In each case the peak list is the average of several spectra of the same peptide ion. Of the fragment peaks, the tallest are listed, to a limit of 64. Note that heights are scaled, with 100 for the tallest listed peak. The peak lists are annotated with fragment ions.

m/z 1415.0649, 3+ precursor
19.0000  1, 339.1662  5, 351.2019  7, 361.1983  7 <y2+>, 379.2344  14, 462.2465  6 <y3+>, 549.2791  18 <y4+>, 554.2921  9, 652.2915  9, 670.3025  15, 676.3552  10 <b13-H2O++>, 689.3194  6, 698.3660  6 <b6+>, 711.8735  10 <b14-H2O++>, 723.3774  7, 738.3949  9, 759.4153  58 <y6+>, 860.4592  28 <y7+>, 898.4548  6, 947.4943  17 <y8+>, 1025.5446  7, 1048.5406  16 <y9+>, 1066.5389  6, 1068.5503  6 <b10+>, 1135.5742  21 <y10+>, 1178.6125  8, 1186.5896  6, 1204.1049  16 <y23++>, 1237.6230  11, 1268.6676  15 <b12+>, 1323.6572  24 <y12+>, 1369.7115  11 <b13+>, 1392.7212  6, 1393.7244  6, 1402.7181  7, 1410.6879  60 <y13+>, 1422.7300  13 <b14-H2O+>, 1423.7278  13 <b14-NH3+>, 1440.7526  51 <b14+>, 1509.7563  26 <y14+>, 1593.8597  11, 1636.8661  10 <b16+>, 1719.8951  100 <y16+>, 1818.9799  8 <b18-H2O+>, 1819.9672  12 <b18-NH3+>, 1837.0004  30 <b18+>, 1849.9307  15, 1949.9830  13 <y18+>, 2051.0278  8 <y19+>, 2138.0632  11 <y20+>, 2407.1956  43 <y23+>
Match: MLPNNKPTATTVTAPVTVPTASTTEPIVSSTSTSTPISTWR 0.99
Modifications: none | Chemical formula: C184H304N48O64S | Bond coverage: 22 of 40

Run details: Species: Escherichia coli. Fragmented by HCD.